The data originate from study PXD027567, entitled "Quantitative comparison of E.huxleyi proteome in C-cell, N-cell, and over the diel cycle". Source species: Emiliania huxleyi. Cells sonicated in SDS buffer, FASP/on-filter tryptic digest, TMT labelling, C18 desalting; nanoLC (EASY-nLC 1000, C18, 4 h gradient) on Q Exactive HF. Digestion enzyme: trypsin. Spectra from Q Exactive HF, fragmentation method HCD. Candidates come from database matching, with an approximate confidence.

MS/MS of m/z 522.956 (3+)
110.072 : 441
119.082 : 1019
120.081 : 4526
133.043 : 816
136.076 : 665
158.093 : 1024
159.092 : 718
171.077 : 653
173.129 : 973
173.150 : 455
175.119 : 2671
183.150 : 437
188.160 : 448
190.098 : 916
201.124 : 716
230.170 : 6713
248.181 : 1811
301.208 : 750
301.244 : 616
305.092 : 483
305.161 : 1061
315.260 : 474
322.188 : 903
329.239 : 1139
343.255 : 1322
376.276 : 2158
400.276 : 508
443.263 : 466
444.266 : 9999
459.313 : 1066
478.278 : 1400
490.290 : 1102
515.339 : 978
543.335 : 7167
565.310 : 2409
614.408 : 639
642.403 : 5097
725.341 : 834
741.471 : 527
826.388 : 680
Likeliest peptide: [TMT6plex]-VDVVVTC[Carbamidomethyl]SGVFR (confidence 0.99)
Calculated mass: 1565.8439 Da
Bonds covered: 10 of 11
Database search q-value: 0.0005
Source protein: magnesium chelatase (EMIHUDRAFT_309350, R1F8J6)
Taxon: Emiliania huxleyi
Peak assignments:
m/z 120.081: imm(F)
m/z 133.043: imm(C(cam))
m/z 158.093: y1-NH3
m/z 173.129: internal VT-CO
m/z 175.119: y1
m/z 201.124: internal VT
m/z 230.170: intact tag
m/z 301.244: a1
m/z 305.092: internal C[Carbamidomethyl]SG
m/z 305.161: y2-NH3
m/z 322.188: y2
m/z 329.239: b1
m/z 444.266: b2
m/z 478.278: y4
m/z 515.339: a3
m/z 543.335: b3
m/z 565.310: y5
m/z 614.408: a4
m/z 642.403: b4
m/z 725.341: y6
m/z 741.471: b5
m/z 826.388: y7